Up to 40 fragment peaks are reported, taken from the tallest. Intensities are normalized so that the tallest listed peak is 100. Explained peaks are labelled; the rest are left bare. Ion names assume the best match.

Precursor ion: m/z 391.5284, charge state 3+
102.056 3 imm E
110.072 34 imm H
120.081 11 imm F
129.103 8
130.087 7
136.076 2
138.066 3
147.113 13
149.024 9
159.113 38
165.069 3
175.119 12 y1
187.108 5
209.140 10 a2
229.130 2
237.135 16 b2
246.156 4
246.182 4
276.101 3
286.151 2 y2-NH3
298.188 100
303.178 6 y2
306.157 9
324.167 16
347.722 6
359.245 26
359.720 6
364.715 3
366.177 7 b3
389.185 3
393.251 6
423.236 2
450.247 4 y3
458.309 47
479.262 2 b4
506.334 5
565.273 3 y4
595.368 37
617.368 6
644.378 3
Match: VHELEDFQR
Certainty: confident, 99%
Alternative assignments: nothing close
Formula: C51H77N15O17
Precursor mass error: +1.0 ppm
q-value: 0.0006
From protein: 3-hydroxyacyl-CoA dehydrogenase type-2 (HSD17B10, A0A8V0X2T8)
Residues: 268-276
Neutral mass: 1171.563 Da

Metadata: Sample details: organism: Gallus gallus; fraction: high-pH fraction 7. The sample was digested using trypsin. Instrument = Q Exactive; fragmentation = HCD.